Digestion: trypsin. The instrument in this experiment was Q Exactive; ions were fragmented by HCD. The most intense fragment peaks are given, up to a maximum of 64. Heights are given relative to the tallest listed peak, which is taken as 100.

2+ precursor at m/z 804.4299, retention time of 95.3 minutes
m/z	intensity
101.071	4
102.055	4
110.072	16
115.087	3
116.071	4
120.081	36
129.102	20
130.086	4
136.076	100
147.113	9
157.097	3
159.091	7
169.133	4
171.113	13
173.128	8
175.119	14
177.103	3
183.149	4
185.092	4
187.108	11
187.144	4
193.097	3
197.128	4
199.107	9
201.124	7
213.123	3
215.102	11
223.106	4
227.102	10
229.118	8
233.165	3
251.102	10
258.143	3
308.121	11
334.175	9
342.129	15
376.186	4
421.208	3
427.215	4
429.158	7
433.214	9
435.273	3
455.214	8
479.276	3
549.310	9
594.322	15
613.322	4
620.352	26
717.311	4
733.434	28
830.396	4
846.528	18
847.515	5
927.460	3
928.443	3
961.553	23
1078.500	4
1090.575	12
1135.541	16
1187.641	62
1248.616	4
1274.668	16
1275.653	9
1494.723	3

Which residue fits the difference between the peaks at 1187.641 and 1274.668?
The residue matching the gap of 87.027 is serine (S), residue mass 87.032.

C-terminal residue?
R = arginine.

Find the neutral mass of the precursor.
Taking the proton mass 1.00728 off the m/z and then multiplying by 2 gives 1606.845 Da.

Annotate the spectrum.
y1+ +R = 175.119, y3+ +IF = 435.273, y4+ +N = 549.310, y5+ +A = 620.352, y6+ +I = 733.434, y7+ +I = 846.528, y8+ +D = 961.553, y9+ +E = 1090.575, y10+ +P = 1187.641, y10++ = 594.322, y11+ +S = 1274.668, b2+ +LG = 171.113, b3+ +Y = 334.175, b4+ +S = 421.208, internal SP-CO = 157.097, internal SP = 185.092, internal PE-CO = 199.107, internal DI-CO = 201.124, internal YS-CO = 223.106, internal PE = 227.102, internal DI = 229.118, internal YS = 251.102, internal GYS = 308.121, internal PED = 342.129, internal SPED = 429.158, internal PEDI = 455.214, immonium E = 102.055, immonium F = 120.081, immonium Y = 136.076

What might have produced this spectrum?
LGYSPEDIIANIFR
ID confidence: probable